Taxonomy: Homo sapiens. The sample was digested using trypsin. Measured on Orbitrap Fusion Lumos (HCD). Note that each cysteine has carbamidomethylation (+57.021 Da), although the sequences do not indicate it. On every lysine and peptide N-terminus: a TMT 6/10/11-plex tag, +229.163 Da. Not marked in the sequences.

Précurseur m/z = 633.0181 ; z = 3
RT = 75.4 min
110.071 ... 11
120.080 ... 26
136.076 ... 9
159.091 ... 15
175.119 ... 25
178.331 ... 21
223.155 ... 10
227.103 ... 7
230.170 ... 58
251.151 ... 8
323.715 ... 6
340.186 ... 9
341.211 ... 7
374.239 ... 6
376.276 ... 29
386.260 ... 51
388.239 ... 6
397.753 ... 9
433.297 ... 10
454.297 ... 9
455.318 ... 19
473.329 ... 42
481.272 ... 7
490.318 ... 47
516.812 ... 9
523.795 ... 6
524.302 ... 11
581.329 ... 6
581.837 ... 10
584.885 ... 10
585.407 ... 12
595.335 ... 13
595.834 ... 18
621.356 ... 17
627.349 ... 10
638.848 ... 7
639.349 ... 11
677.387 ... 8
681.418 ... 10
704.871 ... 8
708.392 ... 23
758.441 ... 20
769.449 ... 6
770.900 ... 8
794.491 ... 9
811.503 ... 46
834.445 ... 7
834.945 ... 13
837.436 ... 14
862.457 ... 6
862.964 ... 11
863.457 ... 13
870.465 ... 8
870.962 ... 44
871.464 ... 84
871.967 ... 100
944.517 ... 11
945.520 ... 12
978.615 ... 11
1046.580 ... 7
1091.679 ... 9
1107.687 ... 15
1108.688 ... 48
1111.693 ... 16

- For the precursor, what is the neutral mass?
  It comes to 1896.032 Da, via (m/z − 1.00728) × 3.

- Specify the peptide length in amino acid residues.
  Length: 12 residues.

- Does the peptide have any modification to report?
  No reportable modification.

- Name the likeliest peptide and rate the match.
  FLREWVESMGGK (99%)

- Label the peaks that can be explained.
  immonium F 120.080; immonium W 159.091; whole tag 230.170; b3(2+) 323.715; y1 376.276; b4(2+) 388.239; y2 433.297; b5(2+) 481.272; b2 490.318; b7(2+) 595.335; b7(2+)+i 595.834; y4 621.356; precursor-NH3(3+) 627.349; b8(2+) 638.848; y5 708.392; b4-NH3 758.441; y6 837.436; b5-NH3 944.517; b5-NH3+i 945.520